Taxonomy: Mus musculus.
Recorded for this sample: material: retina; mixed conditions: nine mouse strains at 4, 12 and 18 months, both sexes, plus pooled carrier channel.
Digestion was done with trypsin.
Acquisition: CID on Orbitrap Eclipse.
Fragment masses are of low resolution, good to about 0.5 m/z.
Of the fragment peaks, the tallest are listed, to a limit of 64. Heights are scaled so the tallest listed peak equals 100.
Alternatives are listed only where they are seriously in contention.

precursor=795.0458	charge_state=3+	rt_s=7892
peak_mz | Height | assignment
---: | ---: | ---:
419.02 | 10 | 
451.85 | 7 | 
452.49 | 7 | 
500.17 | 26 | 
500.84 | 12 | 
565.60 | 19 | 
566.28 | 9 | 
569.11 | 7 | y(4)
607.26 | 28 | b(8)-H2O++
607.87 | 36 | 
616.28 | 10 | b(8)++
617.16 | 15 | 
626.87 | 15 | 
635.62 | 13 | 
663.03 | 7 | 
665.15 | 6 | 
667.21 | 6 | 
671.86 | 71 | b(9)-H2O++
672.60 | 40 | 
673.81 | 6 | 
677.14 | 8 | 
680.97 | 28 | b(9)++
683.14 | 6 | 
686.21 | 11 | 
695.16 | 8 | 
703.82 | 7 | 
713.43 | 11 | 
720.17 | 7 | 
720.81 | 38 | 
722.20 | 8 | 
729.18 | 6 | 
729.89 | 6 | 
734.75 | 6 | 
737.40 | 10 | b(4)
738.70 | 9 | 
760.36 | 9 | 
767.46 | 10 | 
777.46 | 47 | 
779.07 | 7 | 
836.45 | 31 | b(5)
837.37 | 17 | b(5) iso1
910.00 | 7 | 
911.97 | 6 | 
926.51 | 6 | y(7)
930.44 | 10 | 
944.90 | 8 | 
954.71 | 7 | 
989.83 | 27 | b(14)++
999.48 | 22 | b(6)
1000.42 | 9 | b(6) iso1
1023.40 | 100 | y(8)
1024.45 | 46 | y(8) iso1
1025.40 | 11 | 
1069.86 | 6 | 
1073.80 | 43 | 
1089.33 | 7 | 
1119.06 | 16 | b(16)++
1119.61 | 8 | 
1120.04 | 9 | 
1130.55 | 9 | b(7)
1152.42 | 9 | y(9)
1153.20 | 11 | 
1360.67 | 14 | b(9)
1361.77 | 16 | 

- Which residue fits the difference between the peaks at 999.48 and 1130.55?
  The residue matching the gap of 131.07 is methionine (M), residue mass 131.04.

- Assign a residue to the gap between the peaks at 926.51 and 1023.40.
  Observed 96.89, residue mass 97.05, matched to proline (P).

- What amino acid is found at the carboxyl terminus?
  Glutamine (Q).

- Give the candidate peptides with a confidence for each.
  (tmtpro)-GFEVVYMTEPIDEYC(cam)VQ, 99%

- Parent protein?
  Heat shock protein HSP 90-beta (Hsp90ab1, P11499), residues 507 to 523.